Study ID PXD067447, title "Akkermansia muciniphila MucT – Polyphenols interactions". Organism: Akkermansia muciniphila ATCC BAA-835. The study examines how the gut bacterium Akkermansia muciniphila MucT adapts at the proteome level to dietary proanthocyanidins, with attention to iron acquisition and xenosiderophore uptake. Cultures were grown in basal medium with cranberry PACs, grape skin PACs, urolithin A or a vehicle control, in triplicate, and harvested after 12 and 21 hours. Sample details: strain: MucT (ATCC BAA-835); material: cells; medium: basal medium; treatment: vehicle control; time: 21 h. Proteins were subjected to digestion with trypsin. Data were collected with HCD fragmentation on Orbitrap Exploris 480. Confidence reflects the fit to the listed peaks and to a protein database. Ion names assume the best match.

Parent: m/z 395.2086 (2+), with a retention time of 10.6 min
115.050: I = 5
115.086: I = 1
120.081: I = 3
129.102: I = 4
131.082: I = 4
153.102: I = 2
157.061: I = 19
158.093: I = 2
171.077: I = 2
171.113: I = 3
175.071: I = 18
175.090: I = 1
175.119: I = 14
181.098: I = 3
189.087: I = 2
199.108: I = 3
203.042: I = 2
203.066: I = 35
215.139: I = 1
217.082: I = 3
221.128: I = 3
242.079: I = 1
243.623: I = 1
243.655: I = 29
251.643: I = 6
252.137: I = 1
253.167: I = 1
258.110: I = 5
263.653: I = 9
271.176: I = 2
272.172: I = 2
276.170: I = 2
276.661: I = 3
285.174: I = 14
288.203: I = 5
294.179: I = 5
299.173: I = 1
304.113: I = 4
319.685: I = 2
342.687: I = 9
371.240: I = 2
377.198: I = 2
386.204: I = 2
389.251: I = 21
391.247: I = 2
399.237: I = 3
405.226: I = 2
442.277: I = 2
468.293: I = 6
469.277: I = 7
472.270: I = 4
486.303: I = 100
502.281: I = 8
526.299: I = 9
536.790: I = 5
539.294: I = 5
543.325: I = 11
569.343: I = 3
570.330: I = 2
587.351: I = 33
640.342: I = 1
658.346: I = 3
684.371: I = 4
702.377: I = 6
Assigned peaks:
y1 +R	175.119
y2 +I	288.203
y3 +T	389.251
y4 +P	486.303
y4++	243.655
y5 +T	587.351
y5++	294.179
y6 +D	702.377
b2 +SD	203.066
b3 +T	304.113
y1-NH3	158.093
y2-NH3	271.176
y3-H2O	371.240
y4-H2O	468.293
y4-NH3	469.277
y5-H2O	569.343
y5-NH3	570.330
y5-H2O++	285.174
y6-H2O	684.371
y6-H2O++	342.687
a2	175.071
precursor-H2O++	386.204
int TP-CO	171.113
int TP-H2O	181.098
int DT-CO	189.087
int TP	199.108
int TI	215.139
int DT	217.082
ID: SDTPTIR [99%]
PTMs: none | Precursor error: -0.2 ppm | Intensity explained: 71% | Bond coverage: 6 of 6 | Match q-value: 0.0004 | Protein's organism: Akkermansia muciniphila | Stretches of unproven order: none